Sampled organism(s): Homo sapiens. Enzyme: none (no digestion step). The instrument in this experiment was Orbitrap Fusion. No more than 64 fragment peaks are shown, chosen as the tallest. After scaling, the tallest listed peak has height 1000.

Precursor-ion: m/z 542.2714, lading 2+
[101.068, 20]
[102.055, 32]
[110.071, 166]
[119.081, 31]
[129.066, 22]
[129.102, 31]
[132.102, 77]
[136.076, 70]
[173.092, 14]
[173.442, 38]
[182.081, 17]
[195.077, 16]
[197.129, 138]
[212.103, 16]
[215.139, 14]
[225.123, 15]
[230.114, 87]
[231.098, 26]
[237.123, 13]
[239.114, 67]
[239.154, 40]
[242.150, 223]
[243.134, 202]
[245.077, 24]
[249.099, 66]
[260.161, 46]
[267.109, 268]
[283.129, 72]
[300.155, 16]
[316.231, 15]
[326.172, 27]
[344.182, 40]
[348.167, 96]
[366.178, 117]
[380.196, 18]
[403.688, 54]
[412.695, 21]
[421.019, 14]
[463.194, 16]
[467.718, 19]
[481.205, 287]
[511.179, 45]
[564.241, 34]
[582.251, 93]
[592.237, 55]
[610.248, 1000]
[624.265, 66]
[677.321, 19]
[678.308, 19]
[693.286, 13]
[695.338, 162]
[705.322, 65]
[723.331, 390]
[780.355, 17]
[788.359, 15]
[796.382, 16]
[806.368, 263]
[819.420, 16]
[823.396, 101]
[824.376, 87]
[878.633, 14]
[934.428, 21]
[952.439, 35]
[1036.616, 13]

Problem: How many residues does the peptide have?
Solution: A total of 9 residues.

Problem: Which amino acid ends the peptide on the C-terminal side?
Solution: L/I (leucine or isoleucine).

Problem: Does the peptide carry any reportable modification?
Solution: None.

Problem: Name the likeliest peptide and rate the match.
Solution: HEVDELTQI (confident, 99%)

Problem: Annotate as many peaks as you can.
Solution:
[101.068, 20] [n/a]
[102.055, 32] [E immonium]
[110.071, 166] [H immonium]
[119.081, 31] [n/a]
[129.066, 22] [n/a]
[129.102, 31] [n/a]
[132.102, 77] [y1]
[136.076, 70] [n/a]
[173.092, 14] [n/a]
[173.442, 38] [n/a]
[182.081, 17] [n/a]
[195.077, 16] [n/a]
[197.129, 138] [internal LT-18]
[212.103, 16] [internal TQ-18]
[215.139, 14] [internal LT]
[225.123, 15] [n/a]
[230.114, 87] [internal TQ]
[231.098, 26] [n/a]
[237.123, 13] [n/a]
[239.114, 67] [a2]
[239.154, 40] [n/a]
[242.150, 223] [y2-18]
[243.134, 202] [y2-17]
[245.077, 24] [internal DE]
[249.099, 66] [b2-18]
[260.161, 46] [y2]
[267.109, 268] [b2]
[283.129, 72] [n/a]
[300.155, 16] [n/a]
[316.231, 15] [n/a]
[326.172, 27] [n/a]
[344.182, 40] [y3-17]
[348.167, 96] [b3-18]
[366.178, 117] [b3]
[380.196, 18] [n/a]
[403.688, 54] [b7-18^2]
[412.695, 21] [b7^2]
[421.019, 14] [n/a]
[463.194, 16] [b4-18]
[467.718, 19] [b8-18^2]
[481.205, 287] [b4]
[511.179, 45] [n/a]
[564.241, 34] [n/a]
[582.251, 93] [a5]
[592.237, 55] [b5-18]
[610.248, 1000] [b5]
[624.265, 66] [n/a]
[677.321, 19] [n/a]
[678.308, 19] [n/a]
[693.286, 13] [n/a]
[695.338, 162] [a6]
[705.322, 65] [b6-18]
[723.331, 390] [b6]
[780.355, 17] [n/a]
[788.359, 15] [n/a]
[796.382, 16] [a7]
[806.368, 263] [b7-18]
[819.420, 16] [n/a]
[823.396, 101] [n/a]
[824.376, 87] [b7]
[878.633, 14] [n/a]
[934.428, 21] [b8-18]
[952.439, 35] [b8]
[1036.616, 13] [n/a]

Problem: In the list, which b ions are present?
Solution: b2, b3, b4, b5, b6, b7 and b8.

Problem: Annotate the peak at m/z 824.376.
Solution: mz=824.376; ion=b7; description=the first 7 residues (HEVDELT), charge 1+